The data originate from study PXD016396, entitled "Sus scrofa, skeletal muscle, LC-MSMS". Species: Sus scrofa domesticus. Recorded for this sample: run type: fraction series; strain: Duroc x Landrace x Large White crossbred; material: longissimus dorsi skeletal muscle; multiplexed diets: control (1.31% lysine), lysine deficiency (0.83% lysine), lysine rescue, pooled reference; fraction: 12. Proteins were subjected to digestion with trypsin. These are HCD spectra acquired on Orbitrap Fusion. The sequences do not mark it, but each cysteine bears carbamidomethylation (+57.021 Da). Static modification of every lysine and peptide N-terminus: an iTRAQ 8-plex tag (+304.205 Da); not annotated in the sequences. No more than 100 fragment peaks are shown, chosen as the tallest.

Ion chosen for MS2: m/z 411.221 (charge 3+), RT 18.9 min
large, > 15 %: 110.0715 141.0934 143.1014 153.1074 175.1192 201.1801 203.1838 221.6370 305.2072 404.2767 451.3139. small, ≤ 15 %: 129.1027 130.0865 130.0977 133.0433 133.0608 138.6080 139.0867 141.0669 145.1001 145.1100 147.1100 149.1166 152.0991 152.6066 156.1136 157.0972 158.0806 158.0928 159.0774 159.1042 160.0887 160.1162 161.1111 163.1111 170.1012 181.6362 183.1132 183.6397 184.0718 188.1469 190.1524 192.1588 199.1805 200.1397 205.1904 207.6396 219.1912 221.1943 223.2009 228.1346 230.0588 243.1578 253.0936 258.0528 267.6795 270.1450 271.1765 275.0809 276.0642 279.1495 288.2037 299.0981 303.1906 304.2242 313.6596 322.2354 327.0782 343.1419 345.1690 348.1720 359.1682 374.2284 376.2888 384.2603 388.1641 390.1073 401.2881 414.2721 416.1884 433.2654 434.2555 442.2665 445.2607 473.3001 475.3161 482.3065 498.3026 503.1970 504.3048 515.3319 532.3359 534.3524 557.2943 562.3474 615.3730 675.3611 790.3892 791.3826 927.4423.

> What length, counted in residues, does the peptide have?
The peptide has 7 residues.

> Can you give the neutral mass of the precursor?
Take the m/z, subtract 1.00728, multiply what remains by 3, and you get 1230.641 Da.

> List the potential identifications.
HCDNLLR - fairly confident, 85%; else HDCNLLR - doubtful, 5%
The order of two neighbouring residues is in doubt.

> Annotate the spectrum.
| m/z | ion |
|---|---|
| 110.0715 | immonium H |
| 133.0433 | immonium C(cam) |
| 158.0928 | y1-NH3 |
| 175.1192 | y1 |
| 221.6370 | b1^2+ |
| 271.1765 | y2-NH3 |
| 288.2037 | y2 |
| 359.1682 | b3^2+ |
| 384.2603 | y3-NH3 |
| 390.1073 | internal CDN |
| 401.2881 | y3 |
| 416.1884 | b4^2+ |
| 498.3026 | y4-NH3 |
| 515.3319 | y4 |
| 790.3892 | y6 |

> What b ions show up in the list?
b1, b3 and b4.

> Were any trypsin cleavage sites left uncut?
No site was missed.